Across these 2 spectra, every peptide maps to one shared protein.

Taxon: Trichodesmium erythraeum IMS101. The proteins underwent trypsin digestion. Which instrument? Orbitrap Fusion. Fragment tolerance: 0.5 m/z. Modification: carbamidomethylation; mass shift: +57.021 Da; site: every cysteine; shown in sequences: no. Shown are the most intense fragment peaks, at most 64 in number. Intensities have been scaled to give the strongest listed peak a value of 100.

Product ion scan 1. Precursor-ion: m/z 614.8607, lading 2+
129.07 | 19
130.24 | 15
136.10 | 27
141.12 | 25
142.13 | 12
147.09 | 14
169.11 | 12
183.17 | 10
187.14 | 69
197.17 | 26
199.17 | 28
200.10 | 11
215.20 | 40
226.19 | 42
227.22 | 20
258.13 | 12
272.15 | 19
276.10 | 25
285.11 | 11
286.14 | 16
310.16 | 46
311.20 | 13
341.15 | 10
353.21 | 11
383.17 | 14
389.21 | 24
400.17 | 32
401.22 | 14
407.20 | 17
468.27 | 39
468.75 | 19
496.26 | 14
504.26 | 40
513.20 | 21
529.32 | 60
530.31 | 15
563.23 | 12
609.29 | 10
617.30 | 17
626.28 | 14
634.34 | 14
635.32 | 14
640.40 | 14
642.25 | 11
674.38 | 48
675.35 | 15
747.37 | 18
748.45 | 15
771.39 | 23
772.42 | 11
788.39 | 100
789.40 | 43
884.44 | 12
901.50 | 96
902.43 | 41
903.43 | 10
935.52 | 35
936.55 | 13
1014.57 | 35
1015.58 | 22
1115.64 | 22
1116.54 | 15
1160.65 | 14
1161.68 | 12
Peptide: LTILNGIDIEK (almost certain, 99%)
Peak identities: 788.39: y7; 901.50: y8; 187.14: a2; 674.38: y6; 310.16: b3-H2O; 789.40: y7 isotope; 902.43: y8 isotope; 215.20: b2; 504.26: y4; 935.52: b9-H2O; 1014.57: y9; 197.17: b2-H2O; 276.10: y2; 389.21: y3; 771.39: y7-NH3; 1015.58: y9 isotope; 1115.64: y10; 129.07: y1-H2O; 617.30: y5; 675.35: y6 isotope; 1116.54: y10 isotope; 147.09: y1; 884.44: y8-NH3; 258.13: y2-H2O; 772.42: y7-NH3 isotope

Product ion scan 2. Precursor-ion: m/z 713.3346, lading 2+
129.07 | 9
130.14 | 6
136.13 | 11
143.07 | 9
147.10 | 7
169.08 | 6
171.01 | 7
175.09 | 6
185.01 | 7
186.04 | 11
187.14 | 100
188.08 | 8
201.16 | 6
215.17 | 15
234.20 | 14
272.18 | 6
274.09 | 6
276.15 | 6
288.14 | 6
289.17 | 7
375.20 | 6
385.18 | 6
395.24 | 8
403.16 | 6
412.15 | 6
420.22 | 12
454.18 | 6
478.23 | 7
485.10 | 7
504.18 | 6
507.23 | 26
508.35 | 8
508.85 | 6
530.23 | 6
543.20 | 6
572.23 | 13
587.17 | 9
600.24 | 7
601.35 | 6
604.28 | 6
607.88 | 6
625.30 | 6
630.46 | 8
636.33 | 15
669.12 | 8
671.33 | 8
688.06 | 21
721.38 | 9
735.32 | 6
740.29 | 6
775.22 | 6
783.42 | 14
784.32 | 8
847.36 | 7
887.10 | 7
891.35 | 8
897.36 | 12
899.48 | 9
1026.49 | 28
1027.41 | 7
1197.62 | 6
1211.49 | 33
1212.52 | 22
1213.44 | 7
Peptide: TIGQENFESWSK (almost certain, 99%)
Peak identities: 187.14: a2; 1211.49: y10; 1026.49: y8; 507.23: y4; 1212.52: y10 isotope; 215.17: b2; 636.33: y5; 234.20: y2; 783.42: y6; 897.36: y7; 420.22: y3; 129.07: y1-H2O; 508.35: y4 isotope; 784.32: y6 isotope; 1027.41: y8 isotope; 147.10: y1; 403.16: y3-NH3; 272.18: b3; 625.30: b6-H2O

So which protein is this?
Multicopper oxidase, type 2 (Tery_5023, Q10UY9).

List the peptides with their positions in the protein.
TIGQENFESWSK (11-22), LTILNGIDIEK (935-945).

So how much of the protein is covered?
The coverage comes to 23 of 1346 residues, or 2%.